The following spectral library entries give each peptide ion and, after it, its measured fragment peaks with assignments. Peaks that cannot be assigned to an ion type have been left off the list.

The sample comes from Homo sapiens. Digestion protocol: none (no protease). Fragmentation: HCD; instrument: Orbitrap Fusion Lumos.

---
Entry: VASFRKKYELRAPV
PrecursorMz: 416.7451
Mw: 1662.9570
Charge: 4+
masses: [120.081, 131.081, 136.076, 143.118, 159.076, 171.113, 215.139, 442.276, 460.269, 469.613, 488.283, 498.624, 516.300, 516.631, 519.303, 522.303, 555.361, 560.368, 630.382, 667.372, 684.403, 695.406, 703.917, 747.432, 847.466]
heights: [32, 23, 48, 63, 21, 31, 60, 28, 33, 19, 22, 318, 79, 106, 17, 999, 140, 18, 22, 46, 172, 18, 90, 127, 171]
annotation: ["imm(F)", "int(AS-CO)", "imm(Y)", "a2", "int(AS)", "b2", "y2", "y4", "b11+++", "y11+++", "y8++", "y12+++", "b13+++", "b13+++ isotope", "int(SFRK)", "y13+++", "y5", "int(FRKK)", "y10++", "y6-NH3", "y6", "y11-NH3++", "y11++", "y12++", "y7"]
Confidence in the match: very strong

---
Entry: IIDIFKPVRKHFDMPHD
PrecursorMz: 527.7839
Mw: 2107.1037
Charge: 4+
masses: [120.080, 199.180, 227.175, 271.103, 342.202, 368.155, 449.678, 499.195, 502.924, 551.948, 589.643, 589.977, 627.985, 665.680, 689.837, 753.882, 827.419]
heights: [146, 517, 116, 79, 78, 105, 49, 58, 49, 130, 207, 256, 999, 587, 521, 143, 233]
annotation: ["imm(F)", "a2", "b2", "y2", "b3", "y3", "y7++", "y4", "y12+++", "y13+++", "y14+++", "y14+++ isotope", "y15+++", "y16+++", "y11++", "y12++", "y13++"]
Confidence in the match: very strong